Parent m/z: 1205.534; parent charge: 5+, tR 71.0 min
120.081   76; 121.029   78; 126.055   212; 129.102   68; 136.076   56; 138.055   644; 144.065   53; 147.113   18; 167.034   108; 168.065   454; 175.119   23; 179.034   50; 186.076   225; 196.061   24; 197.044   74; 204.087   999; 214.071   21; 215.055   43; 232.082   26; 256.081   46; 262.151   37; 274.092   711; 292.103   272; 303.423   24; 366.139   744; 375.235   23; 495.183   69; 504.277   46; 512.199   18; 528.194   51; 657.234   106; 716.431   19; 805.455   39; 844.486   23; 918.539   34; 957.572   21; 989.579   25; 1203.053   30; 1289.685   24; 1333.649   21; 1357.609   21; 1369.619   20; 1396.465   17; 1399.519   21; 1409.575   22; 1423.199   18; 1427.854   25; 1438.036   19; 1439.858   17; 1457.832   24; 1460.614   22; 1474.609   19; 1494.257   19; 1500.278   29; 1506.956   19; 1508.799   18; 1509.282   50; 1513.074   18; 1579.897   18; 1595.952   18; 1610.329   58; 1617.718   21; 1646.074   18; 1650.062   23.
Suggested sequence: VVHAVEVALATFNAESN[Glycan:HexNAc5Hex6Fuc1NeuAc3]GSYLQLVEISR (prob. 90%)
Modified residues: an N-glycan of composition HexNAc5Hex6Fuc1NeuAc3 on N17
Theoretical neutral mass: 6022.6245 Da
Bond coverage: 10 of 27
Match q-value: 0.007
Protein's organism: Bos taurus
Observed mass: 6022.634 Da
Ion assignments: {"imm(F)": 120.081, "imm(Y)": 136.076, "HexNAc fragment": 138.055, "HexNAc fragment": 144.065, "HexNAc-2H2O": 168.065, "y1": 175.119, "HexNAc-H2O": 186.076, "HexNAc": 204.087, "y2": 262.151, "NeuAc-H2O": 274.092, "NeuAc": 292.103, "HexHexNAc": 366.139, "y3": 375.235, "y4": 504.277, "HexHexNAcFuc": 512.199, "Hex2HexNAc": 528.194, "HexHexNAcNeuAc": 657.234, "y6": 716.431, "b8": 805.455, "y7": 844.486, "b9": 918.539, "y8": 957.572, "b10": 989.579, "Y0 2+": 1508.799, "Y1 2+": 1610.329}

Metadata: Organisms in this study: Homo sapiens and Mycobacterium tuberculosis H37Rv. Proteolytic enzyme: trypsin. Analysis was carried out on Q Exactive HF-X.